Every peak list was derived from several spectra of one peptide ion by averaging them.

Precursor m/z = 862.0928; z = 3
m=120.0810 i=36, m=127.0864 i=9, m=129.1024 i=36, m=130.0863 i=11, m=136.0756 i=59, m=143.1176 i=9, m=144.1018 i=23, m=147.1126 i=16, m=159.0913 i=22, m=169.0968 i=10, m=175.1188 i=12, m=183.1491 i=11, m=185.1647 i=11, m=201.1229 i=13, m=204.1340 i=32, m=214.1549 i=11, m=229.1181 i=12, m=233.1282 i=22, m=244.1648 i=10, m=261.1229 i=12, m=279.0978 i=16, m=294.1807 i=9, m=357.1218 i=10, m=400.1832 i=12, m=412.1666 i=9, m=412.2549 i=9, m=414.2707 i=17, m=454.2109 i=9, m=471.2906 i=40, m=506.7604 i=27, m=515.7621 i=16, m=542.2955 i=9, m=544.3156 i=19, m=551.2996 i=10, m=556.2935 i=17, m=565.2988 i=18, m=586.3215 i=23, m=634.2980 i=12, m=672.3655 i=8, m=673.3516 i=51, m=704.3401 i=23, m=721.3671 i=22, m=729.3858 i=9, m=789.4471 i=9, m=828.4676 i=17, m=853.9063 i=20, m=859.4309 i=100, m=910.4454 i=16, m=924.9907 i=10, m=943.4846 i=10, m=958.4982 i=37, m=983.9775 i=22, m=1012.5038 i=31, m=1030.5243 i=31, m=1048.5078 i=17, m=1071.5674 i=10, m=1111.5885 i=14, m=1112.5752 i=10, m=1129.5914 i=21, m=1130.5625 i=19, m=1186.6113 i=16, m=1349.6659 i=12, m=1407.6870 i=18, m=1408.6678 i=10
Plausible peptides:
  [+58.0055]-LAMYIQGVDSVYDLVWSDGPLGK [0.99]
Mods: carboxymethylation on the N-terminus | Explained intensity: 42% | Bond coverage: 10 of 22 | Source protein: Glycine--tRNA ligase alpha subunit (glyQ, P00960) | Location: 170-192 | Order not fixed by the main ion series: L1-V11, D13-L14, P20-L21
Ions assigned:
m/z 147.1126: y1
m/z 204.1340: y2
m/z 414.2707: y4
m/z 471.2906: y5
m/z 586.3215: y6
m/z 673.3516: y7
m/z 859.4309: y8
m/z 958.4982: y9
m/z 1186.6113: y11
m/z 1349.6659: y12
m/z 129.1024: y1-18
m/z 130.0863: y1-17
m/z 144.1018: a1
m/z 400.1832: internal QGVD
m/z 136.0756: Y immonium
m/z 159.0913: W immonium

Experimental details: Species of origin: Escherichia coli. The spectra were recorded with HCD fragmentation.